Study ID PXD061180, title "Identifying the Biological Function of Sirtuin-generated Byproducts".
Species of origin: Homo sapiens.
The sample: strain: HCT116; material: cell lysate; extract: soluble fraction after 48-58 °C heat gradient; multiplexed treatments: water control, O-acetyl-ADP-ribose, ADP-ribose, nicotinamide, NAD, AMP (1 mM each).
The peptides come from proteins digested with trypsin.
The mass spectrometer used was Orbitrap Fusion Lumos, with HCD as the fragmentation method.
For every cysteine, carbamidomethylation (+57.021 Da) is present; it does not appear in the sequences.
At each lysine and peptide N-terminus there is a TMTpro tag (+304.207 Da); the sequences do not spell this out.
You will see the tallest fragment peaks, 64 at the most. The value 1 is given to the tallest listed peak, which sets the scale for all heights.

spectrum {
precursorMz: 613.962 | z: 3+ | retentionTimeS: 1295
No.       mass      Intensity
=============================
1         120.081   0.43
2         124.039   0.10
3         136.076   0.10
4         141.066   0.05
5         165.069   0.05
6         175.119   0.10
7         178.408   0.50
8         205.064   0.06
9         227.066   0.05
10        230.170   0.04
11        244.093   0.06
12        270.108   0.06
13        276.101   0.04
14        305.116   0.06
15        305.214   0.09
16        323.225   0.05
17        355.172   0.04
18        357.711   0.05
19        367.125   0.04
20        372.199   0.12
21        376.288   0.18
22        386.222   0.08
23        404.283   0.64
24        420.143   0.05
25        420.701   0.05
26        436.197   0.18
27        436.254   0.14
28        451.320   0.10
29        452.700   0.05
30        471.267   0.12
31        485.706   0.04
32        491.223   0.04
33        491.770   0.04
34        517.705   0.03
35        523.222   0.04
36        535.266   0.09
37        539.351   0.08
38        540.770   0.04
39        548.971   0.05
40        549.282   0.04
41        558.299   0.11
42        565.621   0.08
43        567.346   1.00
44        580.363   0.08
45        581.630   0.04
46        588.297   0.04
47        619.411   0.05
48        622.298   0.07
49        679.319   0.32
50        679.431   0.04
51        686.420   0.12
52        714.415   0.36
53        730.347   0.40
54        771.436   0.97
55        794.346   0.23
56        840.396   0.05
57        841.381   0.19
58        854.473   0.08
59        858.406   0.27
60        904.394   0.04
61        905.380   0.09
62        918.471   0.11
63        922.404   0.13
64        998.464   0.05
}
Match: VYFGM[+15.9949]QDGSVNM[+15.9949]R
Estimated confidence: confident
Competing matches: none in contention
Formula: C72[13C]7H123N19[15N]2O25S2; Monoisotopic mass: 1838.8616 Da; Explained intensity: 73%; Bonds covered: 11 of 12; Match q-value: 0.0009; Protein: Ribose-5-phosphate isomerase (RPIA, P49247); Residues: 294-306; Organism: Homo sapiens; Residues the ladder does not order: N11-M12
Peak identities:
175.119  y1
436.197  y3
535.266  y4
622.298  y5
679.319  y6
794.346  y7
922.404  y8
404.283  b1
567.346  b2
714.415  b3
771.436  b4
918.471  b5
372.199  y3-64
471.267  y4-64
558.299  y5-64
730.347  y7-64
858.406  y8-64
904.394  y8-18
905.380  y8-17
452.700  y8-18^2
854.473  b5-64
376.288  a1
539.351  a2
686.420  a3
205.064  int GM[+15.9949]
244.093  int QD
276.101  int M[+15.9949]Q
120.081  immonium F
136.076  immonium Y
305.214  cleaved tag